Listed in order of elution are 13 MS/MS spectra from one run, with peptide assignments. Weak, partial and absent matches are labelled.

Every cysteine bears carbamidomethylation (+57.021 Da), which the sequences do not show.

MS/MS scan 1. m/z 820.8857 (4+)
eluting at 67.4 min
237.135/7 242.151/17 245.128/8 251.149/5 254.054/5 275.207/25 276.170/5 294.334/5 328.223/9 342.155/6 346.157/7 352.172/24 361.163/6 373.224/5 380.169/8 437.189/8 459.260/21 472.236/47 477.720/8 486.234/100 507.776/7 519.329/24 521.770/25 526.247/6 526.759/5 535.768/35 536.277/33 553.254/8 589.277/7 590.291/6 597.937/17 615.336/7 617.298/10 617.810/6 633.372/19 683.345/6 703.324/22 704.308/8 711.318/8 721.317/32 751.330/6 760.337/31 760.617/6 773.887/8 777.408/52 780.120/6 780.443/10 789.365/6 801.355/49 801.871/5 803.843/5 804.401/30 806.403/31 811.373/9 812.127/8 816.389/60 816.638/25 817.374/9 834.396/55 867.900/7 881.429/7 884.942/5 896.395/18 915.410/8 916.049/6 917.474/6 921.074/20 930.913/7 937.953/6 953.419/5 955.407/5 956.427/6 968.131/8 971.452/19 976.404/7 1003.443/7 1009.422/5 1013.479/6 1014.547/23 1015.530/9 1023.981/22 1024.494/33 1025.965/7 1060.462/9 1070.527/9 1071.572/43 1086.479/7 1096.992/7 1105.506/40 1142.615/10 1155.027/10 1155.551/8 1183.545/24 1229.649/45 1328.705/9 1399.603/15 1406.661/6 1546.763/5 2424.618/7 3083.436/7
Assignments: 486.234 [b9(2+)] | 816.389 [precursor-NH3(4+)] | 834.396 [b8] | 1229.649 [y11] | 1071.572 [y9] | 1105.506 [y20(2+)] | 535.768 [b10(2+)] | 721.317 [b7] | 760.337 [b14(2+)] | 806.403 [a8] | 816.638 [precursor-NH3(4+)+i] | 275.207 [y2] | 352.172 [a4] | 519.329 [y4] | 1014.547 [y8] | 703.324 [b13(2+)] | 1023.981 [y19(2+)] | 459.260 [y7(2+)] | 921.074 [b26(3+)] | 971.452 [b9] | 633.372 [y5] | 896.395 [b17(2+)] | 597.937 [b17(3+)] | 1142.615 [y10] | 1155.027 [y21(2+)] | 617.298 [b11(2+)] | 780.443 [y6] | 1070.527 [b10] | 1328.705 [y12] | 817.374 [b8-NH3] | 1060.462 [b20-H2O(2+)] | 380.169 [b4] | 245.128 [internal PF] | 437.189 [b5] | 477.720 [b9-NH3(2+)] | 1096.992 [y20-NH3(2+)] | 615.336 [y11(2+)] | 237.135 [internal HV] | 507.776 [y8(2+)] | 976.404 [b18(2+)] | 867.900 [b16(2+)] | 1025.965 [b19(2+)] | 937.953 [y17(2+)] | 361.163 [b7(2+)] | 751.330 [b14-H2O(2+)] | 342.155 [internal HGF] | 373.224 [internal PFK] | 953.419 [b27(3+)] | 526.759 [b10-H2O(2+)] | 251.149 [internal HI] | 801.871 [b15-H2O(2+)] | 276.170 [internal FK]
Sequence: AGNHGFHIHVYGDNTNGCVSAGPHFNPFKK picked at isotope +1 - confident, 99%
Modifications: only the fixed ones
Share of listed intensity explained: 62%
From protein: Superoxide dismutase [Cu-Zn] (NEMVEDRAFT_v1g165732, A7S2P2)
Precursor neutral mass: 3279.514 Da (M+1 peak)

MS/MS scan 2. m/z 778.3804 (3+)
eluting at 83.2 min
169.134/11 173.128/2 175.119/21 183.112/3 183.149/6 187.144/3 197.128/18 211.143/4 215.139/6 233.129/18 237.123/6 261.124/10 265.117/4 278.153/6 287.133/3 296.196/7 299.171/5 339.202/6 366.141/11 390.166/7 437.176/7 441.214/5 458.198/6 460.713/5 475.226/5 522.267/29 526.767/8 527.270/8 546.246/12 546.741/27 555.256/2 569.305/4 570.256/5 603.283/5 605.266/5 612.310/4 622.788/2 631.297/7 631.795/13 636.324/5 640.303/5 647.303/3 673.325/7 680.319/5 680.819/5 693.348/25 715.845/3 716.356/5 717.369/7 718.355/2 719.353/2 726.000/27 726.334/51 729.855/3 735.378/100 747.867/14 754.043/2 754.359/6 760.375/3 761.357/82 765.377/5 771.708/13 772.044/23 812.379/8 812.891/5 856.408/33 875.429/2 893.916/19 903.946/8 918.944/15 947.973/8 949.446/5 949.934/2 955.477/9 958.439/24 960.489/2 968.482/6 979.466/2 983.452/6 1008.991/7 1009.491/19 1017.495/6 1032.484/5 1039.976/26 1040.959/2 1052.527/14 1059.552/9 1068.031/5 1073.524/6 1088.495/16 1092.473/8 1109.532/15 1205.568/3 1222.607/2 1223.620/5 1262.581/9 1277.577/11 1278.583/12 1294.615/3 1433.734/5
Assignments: 856.408 [y6] | 546.741 [b10-NH3(2+)] | 693.348 [y5] | 772.044 [precursor-NH3(3+)] | 175.119 [y1] | 1052.527 [y8] | 631.795 [b12-NH3(2+)] | 771.708 [precursor-H2O(3+)] | 546.246 [b10-H2O(2+)] | 1262.581 [b12-NH3] | 955.477 [y7] | 527.270 [y8(2+)+i] | 526.767 [y8(2+)] | 1092.473 [b10-NH3] | 631.297 [b12-H2O(2+)] | 1073.524 [y18(2+)] | 680.819 [b13-NH3(2+)+i] | 603.283 [b11-NH3(2+)] | 636.324 [y4] | 460.713 [b8-NH3(2+)] | 680.319 [b13-NH3(2+)] | 640.303 [b12(2+)] | 299.171 [b3] | 729.855 [b14-NH3(2+)] | 555.256 [b10(2+)]
Sequence: QGLSHREEGDLGPVYGFQWR picked at isotope +2 - confident, 99%
Modifications: none
Share of listed intensity explained: 26%
From protein: Thymidylate synthase (NEMVEDRAFT_v1g227987, A7RH38)
Precursor neutral mass: 2332.119 Da (M+2 peak)

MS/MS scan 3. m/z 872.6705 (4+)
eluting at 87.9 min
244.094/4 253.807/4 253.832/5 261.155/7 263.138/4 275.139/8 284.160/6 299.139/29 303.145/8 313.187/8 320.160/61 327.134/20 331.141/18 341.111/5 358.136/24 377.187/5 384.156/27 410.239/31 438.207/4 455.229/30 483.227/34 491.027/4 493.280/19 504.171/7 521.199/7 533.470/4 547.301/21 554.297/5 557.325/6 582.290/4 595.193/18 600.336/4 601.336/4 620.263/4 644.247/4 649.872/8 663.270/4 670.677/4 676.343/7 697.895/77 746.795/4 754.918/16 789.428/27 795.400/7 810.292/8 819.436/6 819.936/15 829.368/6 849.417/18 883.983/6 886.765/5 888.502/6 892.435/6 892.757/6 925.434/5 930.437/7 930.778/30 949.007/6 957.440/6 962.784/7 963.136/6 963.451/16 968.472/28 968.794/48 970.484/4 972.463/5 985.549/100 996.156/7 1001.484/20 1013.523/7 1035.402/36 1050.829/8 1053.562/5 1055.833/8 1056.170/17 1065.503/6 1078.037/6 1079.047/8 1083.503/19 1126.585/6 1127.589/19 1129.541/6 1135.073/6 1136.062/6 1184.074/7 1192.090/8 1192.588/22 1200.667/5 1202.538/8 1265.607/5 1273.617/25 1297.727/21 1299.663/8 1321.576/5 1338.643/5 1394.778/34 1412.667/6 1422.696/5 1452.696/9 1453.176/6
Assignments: 985.549 [y8] | 697.895 [y12(2+)] | 320.160 [b3] | 1394.778 [y12] | 483.227 [b4] | 410.239 [internal PPSK] | 455.229 [a4] | 930.778 [y23(3+)+i] | 299.139 [internal YY-CO] | 968.472 [y24(3+)] | 789.428 [y6] | 384.156 [internal GYY] | 1273.617 [y21(2+)] | 358.136 [internal NNE] | 1192.588 [y20(2+)+i] | 547.301 [y4] | 1297.727 [y11] | 327.134 [internal YY] | 1001.484 [y25(3+)] | 493.280 [y8(2+)] | 849.417 [y21(3+)] | 1056.170 [y26(3+)+i] | 754.918 [y13(2+)] | 819.936 [y14(2+)+i] | 1192.090 [y20(2+)] | 1055.833 [y26(3+)] | 313.187 [internal PSK] | 521.199 [internal NNEY] | 1013.523 [y17(2+)] | 676.343 [y5] | 930.437 [y23(3+)] | 504.171 [internal NEEM] | 557.325 [y9(2+)] | 949.007 [y16(2+)] | 888.502 [y7] | 819.436 [y14(2+)] | 1135.073 [y19(2+)] | 1078.037 [y18(2+)] | 892.435 [y22(3+)] | 554.297 [a5] | 1200.667 [y10] | 263.138 [internal YV] | 244.094 [internal NE] | 582.290 [b5]
Sequence: VGYYVNNEYNNEEMKENPPSKPVIEMLQR picked at isotope +3 - probable, 85% / VGYYVN(+0.98)NEYNNEEMKENPPSKPVIEMLQR picked at isotope +2 - unlikely, 5%
A deamidated peptide is hard to tell from a heavier isotope of the unmodified one.
Modifications: none
Share of listed intensity explained: 66%
From protein: Uncharacterized protein (NEMVEDRAFT_v1g178884, A7RJZ7)
Precursor neutral mass: 3486.653 Da (M+3 peak)

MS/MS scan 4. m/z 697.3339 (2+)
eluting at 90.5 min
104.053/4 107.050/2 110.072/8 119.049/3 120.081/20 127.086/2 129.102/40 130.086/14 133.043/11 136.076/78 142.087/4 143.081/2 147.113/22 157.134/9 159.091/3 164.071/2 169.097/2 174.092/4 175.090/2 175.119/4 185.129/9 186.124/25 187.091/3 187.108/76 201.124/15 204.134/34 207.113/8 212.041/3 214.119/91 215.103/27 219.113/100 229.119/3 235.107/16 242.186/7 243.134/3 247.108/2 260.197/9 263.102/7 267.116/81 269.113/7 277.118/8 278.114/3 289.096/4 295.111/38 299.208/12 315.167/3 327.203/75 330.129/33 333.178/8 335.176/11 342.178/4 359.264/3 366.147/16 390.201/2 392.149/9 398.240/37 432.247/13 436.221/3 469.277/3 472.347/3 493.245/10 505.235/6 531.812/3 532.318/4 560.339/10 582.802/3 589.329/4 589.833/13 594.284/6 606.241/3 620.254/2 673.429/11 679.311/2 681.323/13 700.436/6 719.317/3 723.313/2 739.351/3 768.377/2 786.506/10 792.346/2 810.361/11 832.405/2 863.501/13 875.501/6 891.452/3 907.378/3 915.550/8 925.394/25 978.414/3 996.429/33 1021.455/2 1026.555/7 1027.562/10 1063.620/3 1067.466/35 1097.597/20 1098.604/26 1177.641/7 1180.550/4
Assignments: 214.119 [b2] | 187.108 [y2-NH3] | 327.203 [b3] | 129.102 [y1-H2O] | 398.240 [b4] | 1067.466 [y11] | 204.134 [y2] | 996.429 [y10] | 186.124 [a2] | 925.394 [y9] | 147.113 [y1] | 130.086 [y1-NH3] | 681.323 [y7] | 299.208 [a3] | 810.361 [y8] | 335.176 [y3] | 493.245 [y5] | 1180.550 [y12] | 104.053 [Imm-M] | 978.414 [y10-H2O] | 907.378 [y9-H2O] | 436.221 [y4] | 469.277 [b5]
Sequence: (+43.01)-GILAADESTGTMGK - probable, 90%
Modifications: carbamylation on the N-terminus
Share of listed intensity explained: 42%
From protein: Fructose-bisphosphate aldolase (NEMVEDRAFT_v1g244812, A7SF13)
Precursor neutral mass: 1392.653 Da

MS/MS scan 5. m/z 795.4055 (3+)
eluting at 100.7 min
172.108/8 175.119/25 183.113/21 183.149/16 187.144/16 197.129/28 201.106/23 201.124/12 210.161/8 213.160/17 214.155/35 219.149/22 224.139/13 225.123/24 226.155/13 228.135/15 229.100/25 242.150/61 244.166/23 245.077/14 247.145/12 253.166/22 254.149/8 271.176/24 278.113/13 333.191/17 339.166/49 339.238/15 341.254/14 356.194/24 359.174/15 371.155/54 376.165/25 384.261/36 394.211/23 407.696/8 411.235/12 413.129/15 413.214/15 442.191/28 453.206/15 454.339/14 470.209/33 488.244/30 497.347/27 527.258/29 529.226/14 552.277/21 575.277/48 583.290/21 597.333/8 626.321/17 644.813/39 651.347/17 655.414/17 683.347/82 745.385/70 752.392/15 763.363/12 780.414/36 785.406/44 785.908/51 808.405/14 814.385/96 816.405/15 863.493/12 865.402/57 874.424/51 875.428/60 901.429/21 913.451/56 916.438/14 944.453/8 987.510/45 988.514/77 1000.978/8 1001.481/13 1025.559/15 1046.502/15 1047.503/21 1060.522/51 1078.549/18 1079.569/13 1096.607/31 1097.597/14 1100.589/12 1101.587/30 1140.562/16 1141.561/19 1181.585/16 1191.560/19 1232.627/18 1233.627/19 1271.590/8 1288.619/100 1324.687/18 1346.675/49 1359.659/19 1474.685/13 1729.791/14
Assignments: 1288.619 [y11] | 814.385 [y7] | 683.347 [y6] | 865.402 [y16(2+)] | 913.451 [y8] | 371.155 [internal PSAD] | 1060.522 [y9] | 785.908 [b15(2+)] | 644.813 [y11(2+)] | 384.261 [b3] | 1096.607 [b11] | 527.258 [y4] | 442.191 [internal PSADA] | 497.347 [b4] | 376.165 [internal PMF] | 271.176 [b2] | 253.166 [b2-H2O] | 1191.560 [y10] | 1359.659 [y12] | 1324.687 [b13] | 655.414 [b6] | 626.321 [y5] | 1025.559 [b10] | 413.214 [y3] | 1729.791 [y16] | 1079.569 [b11-NH3] | 1474.685 [y13] | 1001.481 [y19(2+)+i] | 1000.978 [y19(2+)] | 172.108 [b1] | 944.453 [y18(2+)] | 254.149 [b2-NH3] | 407.696 [y7(2+)] | 1271.590 [y11-NH3] | 597.333 [b12(2+)]
Sequence: (+43.01)-KVIISAPSADAPMFVMGVNHEK - probable, 90%
Modifications: carbamylation on the N-terminus
Share of listed intensity explained: 40%
From protein: Glyceraldehyde-3-phosphate dehydrogenase (NEMVEDRAFT_v1g243086, A7S5Y2)
Precursor neutral mass: 2383.195 Da

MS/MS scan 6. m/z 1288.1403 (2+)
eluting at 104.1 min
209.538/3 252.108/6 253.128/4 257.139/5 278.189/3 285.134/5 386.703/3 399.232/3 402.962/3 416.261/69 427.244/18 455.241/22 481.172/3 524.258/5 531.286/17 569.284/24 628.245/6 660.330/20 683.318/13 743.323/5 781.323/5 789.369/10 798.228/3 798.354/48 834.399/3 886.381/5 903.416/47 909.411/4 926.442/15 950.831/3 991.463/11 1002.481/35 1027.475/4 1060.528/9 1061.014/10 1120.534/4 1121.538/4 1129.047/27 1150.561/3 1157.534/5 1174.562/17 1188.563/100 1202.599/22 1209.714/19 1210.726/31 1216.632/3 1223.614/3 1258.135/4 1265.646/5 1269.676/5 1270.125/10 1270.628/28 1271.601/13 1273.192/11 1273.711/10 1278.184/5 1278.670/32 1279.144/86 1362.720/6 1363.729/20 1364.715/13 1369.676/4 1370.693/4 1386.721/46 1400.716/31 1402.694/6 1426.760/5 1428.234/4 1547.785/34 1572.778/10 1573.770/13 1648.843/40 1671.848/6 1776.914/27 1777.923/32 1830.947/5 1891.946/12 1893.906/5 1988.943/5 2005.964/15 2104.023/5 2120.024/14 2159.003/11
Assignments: 1188.563 [y9] | 1279.144 [precursor-NH3(2+)] | 416.261 [y3] | 798.354 [b7] | 903.416 [y7] | 1386.721 [b12] | 1648.843 [y13] | 1002.481 [y8] | 1547.785 [y12] | 1777.923 [y14+i] | 1400.716 [y11] | 1270.628 [b11-NH3] | 1776.914 [y14] | 1129.047 [y18(2+)] | 569.284 [b5] | 455.241 [b4] | 1202.599 [y19(2+)] | 660.330 [y5] | 427.244 [a4] | 1174.562 [b10] | 531.286 [y4] | 2005.964 [y16] | 926.442 [b8] | 2120.024 [y17] | 1573.770 [b13+i] | 683.318 [b6] | 1891.946 [y15] | 2159.003 [b18] | 789.369 [y6] | 1572.778 [b13] | 1060.528 [y17(2+)] | 1671.848 [b14] | 252.108 [internal HN] | 1157.534 [b10-NH3] | 781.323 [b7-NH3] | 257.139 [internal FH-CO] | 1988.943 [y16-NH3] | 886.381 [y7-NH3] | 285.134 [internal FH] | 1120.534 [y18-NH3(2+)] | 909.411 [b8-NH3] | 1369.676 [b12-NH3] | 1027.475 [b9] | 399.232 [y3-NH3]
Sequence: GIFHNNDKTFLVWVNEEDQLR picked at isotope +1 - confident, 99%
Modifications: none
Share of listed intensity explained: 76%
Precursor neutral mass: 2574.266 Da (M+1 peak)

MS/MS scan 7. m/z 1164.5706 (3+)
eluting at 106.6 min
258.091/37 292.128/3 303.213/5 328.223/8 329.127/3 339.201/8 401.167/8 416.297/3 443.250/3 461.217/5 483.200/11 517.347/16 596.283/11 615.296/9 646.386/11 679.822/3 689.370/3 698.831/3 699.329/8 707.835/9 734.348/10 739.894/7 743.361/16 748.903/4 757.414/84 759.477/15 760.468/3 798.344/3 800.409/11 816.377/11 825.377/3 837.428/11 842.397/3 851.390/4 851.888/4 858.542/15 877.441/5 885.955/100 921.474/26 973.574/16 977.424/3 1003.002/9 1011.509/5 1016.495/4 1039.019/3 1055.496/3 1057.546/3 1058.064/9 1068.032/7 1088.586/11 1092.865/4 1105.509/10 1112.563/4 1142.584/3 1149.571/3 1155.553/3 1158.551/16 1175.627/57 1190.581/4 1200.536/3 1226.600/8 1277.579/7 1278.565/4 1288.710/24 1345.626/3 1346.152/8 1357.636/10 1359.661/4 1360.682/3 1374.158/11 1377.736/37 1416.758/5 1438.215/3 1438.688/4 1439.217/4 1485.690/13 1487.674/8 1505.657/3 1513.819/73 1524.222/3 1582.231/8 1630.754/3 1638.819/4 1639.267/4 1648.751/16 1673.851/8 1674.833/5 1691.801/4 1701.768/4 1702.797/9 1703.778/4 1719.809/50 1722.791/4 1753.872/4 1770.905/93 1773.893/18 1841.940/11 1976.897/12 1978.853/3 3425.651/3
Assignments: 885.955 [y15(2+)] | 1770.905 [y15] | 757.414 [y13(2+)] | 1513.819 [y13] | 1175.627 [y10] | 1719.809 [b18] | 258.091 [internal PC] | 921.474 [y16(2+)] | 1288.710 [y11] | 517.347 [y4] | 1648.751 [b17] | 973.574 [y8] | 743.361 [b16(2+)] | 759.477 [y6] | 858.542 [y7] | 1485.690 [b16] | 1976.897 [b20] | 800.409 [b8] | 1841.940 [y16] | 483.200 [internal PCPQ] | 1088.586 [y9] | 837.428 [y14(2+)] | 596.283 [internal PCPQI] | 1374.158 [y26(2+)] | 816.377 [b17-NH3(2+)] | 646.386 [y5] | 1357.636 [b14] | 734.348 [b16-H2O(2+)] | 615.296 [b6] | 1003.002 [y17(2+)] | 707.835 [b15(2+)] | 339.201 [internal PQI] | 401.167 [internal LDGD] | 699.329 [b15-NH3(2+)] | 328.223 [b3] | 1226.600 [b13] | 1673.851 [y14] | 1011.509 [b10] | 877.441 [y15-NH3(2+)] | 1416.758 [y12] | 303.213 [y2] | 1701.768 [b18-H2O] | 851.888 [b18-NH3(2+)] | 748.903 [y13-NH3(2+)] | 1691.801 [a18] | 1112.563 [b11] | 1753.872 [y15-NH3] | 851.390 [b18-H2O(2+)] | 1630.754 [b17-H2O] | 416.297 [y3] | 443.250 [b4] | 1438.215 [y27(2+)] | 698.831 [b15-H2O(2+)] | 1524.222 [y29(2+)] | 292.128 [internal GAY] | 329.127 [internal APC]
Sequence: TLLDGDKGPNTGGMGAYAPCPQISDDVLETIKR picked at isotope +2 - confident, 99%
Modifications: only the fixed ones
Share of listed intensity explained: 79%
From protein: Trifunctional purine biosynthetic protein adenosine-3 (NEMVEDRAFT_v1g114087, A7SD96)
Precursor neutral mass: 3490.690 Da (M+2 peak)

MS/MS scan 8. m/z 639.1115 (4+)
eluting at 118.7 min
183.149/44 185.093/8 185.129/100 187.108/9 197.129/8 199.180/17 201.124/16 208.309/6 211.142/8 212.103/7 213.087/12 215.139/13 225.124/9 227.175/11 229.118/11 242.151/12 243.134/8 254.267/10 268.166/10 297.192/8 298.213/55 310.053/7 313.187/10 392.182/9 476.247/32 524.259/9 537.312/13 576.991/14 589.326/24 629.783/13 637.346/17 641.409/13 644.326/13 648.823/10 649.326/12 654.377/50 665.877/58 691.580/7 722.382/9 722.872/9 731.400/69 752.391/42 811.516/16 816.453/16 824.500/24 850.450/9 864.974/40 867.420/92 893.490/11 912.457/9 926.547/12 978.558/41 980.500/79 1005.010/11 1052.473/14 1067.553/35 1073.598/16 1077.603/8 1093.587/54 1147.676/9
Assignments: 731.400 [y13(2+)] | 665.877 [y12(2+)] | 654.377 [b6] | 978.558 [b10] | 864.974 [y16(2+)] | 824.500 [b8] | 637.346 [b6-NH3] | 816.453 [y15(2+)] | 1073.598 [y9] | 811.516 [y7] | 576.991 [y16(3+)] | 537.312 [y9(2+)] | 641.409 [y5] | 926.547 [y8] | 893.490 [y17(2+)] | 268.166 [internal LGP] | 722.382 [y13-H2O(2+)] | 722.872 [y13-NH3(2+)] | 212.103 [internal GPG]
Sequence: KPLSVELGPGIMGSIFDGIQRPLK picked at isotope +1 - probable, 90%
Modifications: none
Share of listed intensity explained: 34%
From protein: H(+)-transporting two-sector ATPase (NEMVEDRAFT_v1g246966, A7SRN1)
Precursor neutral mass: 2552.417 Da (M+1 peak)

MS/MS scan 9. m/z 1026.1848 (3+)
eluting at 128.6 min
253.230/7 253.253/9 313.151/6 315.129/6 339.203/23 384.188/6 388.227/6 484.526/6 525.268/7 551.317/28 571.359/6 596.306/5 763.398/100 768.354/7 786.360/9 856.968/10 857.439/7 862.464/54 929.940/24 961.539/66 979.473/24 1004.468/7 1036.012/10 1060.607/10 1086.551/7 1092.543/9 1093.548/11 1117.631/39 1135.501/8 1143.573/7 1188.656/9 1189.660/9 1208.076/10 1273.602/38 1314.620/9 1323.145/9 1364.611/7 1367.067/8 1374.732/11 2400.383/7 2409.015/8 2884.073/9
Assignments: 763.398 [y7] | 961.539 [y9] | 862.464 [y8] | 1117.631 [y11] | 551.317 [y5] | 339.203 [internal PIQ] | 1374.732 [y14] | 856.968 [y17(2+)] | 1060.607 [y10] | 786.360 [b8] | 1189.660 [y12+i] | 1188.656 [y12] | 1135.501 [b11] | 1004.468 [b10] | 525.268 [internal PIQGE] | 768.354 [b8-H2O] | 384.188 [internal PNTA] | 315.129 [internal QGE] | 313.151 [internal PNT] | 596.306 [internal PIQGEA]
Sequence: SISDPNTAAFMVEPIQGEAGVVVPDAGYLK picked at isotope +1 - probable, 90%
Modifications: none
Share of listed intensity explained: 64%
From protein: Ornithine aminotransferase (NEMVEDRAFT_v1g159041, A7RIC3)
Precursor neutral mass: 3075.533 Da (M+1 peak)

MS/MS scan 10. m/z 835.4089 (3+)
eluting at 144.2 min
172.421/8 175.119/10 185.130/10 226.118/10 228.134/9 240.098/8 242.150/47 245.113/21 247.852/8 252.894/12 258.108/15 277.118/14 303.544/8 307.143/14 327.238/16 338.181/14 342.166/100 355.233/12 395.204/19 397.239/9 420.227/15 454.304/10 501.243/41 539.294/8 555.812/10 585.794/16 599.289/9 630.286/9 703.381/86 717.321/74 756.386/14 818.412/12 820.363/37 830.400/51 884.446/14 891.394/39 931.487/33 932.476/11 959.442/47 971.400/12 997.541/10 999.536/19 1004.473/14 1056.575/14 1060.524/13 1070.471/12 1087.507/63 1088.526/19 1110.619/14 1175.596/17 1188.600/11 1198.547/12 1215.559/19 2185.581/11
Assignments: 717.321 [y5] | 1087.507 [y8] | 830.400 [y6] | 242.150 [b3] | 959.442 [y7] | 501.243 [y3] | 1215.559 [y9] | 1175.596 [b12] | 327.238 [a4] | 338.181 [y2] | 1070.471 [y8-NH3] | 355.233 [b4] | 1198.547 [y9-NH3] | 454.304 [b5] | 185.130 [b2] | 175.119 [y1] | 599.289 [y9-H2O(2+)] | 630.286 [y4]
Sequence: ALGLVGQSFCAALQQELSEYYR picked at isotope +1 - likely, 70% / ALGLVGQ(+0.98)SFCAALQQELSEYYR - unlikely, 20%
A deamidated peptide is hard to tell from a heavier isotope of the unmodified one.
Precursor neutral mass: 2503.205 Da (M+1 peak)

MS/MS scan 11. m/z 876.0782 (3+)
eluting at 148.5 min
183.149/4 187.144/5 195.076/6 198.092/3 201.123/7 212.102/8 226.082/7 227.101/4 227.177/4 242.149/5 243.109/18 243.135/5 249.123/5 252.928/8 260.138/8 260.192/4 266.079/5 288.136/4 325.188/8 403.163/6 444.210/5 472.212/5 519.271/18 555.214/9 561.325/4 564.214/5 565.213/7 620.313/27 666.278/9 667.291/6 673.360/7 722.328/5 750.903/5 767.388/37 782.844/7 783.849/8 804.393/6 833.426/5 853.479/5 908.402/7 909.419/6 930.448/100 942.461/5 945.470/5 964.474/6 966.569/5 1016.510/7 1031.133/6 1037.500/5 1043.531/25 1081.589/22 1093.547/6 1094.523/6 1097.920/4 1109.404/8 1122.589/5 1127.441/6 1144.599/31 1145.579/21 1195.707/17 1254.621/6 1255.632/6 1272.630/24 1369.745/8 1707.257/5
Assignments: 930.448 [y7] | 767.388 [y6] | 1144.599 [y9] | 620.313 [y5] | 1043.531 [y8] | 1272.630 [y10] | 243.109 [b2] | 519.271 [y4] | 1109.404 [b10-H2O] | 260.138 [y4(2+)] | 226.082 [b2-NH3] | 201.123 [internal SL] | 1255.632 [y10-NH3] | 1254.621 [y10-H2O] | 1127.441 [b10] | 249.123 [internal FT] | 472.212 [b5] | 242.149 [internal LQ] | 227.177 [internal LL]
Sequence: NQGATCYMNSLLQTLYFTCALR picked at isotope +1 - probable, 90%
Modifications: only the fixed ones
Share of listed intensity explained: 53%
From protein: Ubiquitin carboxyl-terminal hydrolase 7 (NEMVEDRAFT_v1g172482, A7SNG8)
Precursor neutral mass: 2625.213 Da (M+1 peak)

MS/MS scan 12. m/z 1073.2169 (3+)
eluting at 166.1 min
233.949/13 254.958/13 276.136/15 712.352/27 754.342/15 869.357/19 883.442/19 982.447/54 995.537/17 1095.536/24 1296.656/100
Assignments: 1296.656 [b13] | 982.447 [y9] | 1095.536 [y10] | 869.357 [y8] | 754.342 [y7]
Sequence: AGSAVDAFIDHLVPLLESGDIIIDGGNSEYK picked at isotope +2 - possible, 60% / another sequence or form - possible, 40%
Precursor neutral mass: 3216.629 Da (M+2 peak)

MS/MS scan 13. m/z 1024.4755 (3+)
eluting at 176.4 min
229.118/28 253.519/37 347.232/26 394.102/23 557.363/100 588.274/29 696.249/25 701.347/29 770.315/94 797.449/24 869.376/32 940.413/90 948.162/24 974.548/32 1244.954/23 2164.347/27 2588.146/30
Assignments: 770.315 [y6] | 940.413 [y8] | 869.376 [y7] | 701.347 [b6] | 588.274 [b5] | 229.118 [internal DL]
Sequence: MDLIDLEDETIDAEVLDSLAVSMDDFR picked at isotope +1 - possible, 60% / another sequence or form - possible, 40%
Precursor neutral mass: 3070.405 Da (M+1 peak)

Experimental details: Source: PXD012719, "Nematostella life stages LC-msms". The sample derives from Nematostella vectensis. The peptides come from proteins digested with trypsin. Note that the data were acquired on Q Exactive with HCD fragmentation.